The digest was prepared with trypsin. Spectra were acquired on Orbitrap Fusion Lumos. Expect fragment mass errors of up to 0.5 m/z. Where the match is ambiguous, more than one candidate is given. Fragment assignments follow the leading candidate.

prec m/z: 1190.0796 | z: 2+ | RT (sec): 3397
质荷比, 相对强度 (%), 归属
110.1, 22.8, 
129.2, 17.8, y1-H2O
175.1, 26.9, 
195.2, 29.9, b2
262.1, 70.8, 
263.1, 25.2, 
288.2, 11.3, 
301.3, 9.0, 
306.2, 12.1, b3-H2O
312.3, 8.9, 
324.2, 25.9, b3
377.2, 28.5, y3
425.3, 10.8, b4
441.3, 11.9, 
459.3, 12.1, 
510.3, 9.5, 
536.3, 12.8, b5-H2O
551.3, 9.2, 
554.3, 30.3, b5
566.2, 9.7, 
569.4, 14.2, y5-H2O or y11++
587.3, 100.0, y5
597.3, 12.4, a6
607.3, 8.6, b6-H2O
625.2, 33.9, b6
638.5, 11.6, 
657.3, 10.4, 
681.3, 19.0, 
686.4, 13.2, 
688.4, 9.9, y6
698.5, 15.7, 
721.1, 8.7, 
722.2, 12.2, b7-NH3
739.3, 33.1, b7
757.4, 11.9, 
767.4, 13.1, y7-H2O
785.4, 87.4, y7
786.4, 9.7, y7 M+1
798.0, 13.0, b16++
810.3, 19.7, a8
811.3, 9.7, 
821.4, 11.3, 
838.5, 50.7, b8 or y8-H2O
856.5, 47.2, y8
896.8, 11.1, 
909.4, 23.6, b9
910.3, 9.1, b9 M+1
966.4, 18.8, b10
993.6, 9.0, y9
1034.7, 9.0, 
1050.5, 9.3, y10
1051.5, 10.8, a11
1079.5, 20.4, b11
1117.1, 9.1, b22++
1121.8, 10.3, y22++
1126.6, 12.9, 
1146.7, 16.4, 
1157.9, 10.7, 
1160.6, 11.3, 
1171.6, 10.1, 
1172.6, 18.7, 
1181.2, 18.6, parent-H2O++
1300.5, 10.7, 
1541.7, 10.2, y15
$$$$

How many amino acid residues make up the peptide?
It contains 23 residues.

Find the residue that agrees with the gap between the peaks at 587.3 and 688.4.
A difference of 101.1 is observed; it matches threonine (T), residue mass 101.0.

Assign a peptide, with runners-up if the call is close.
HGETEANVAGLYSGHAPTPLTEK
Confidence: 99%
Not ruled out: none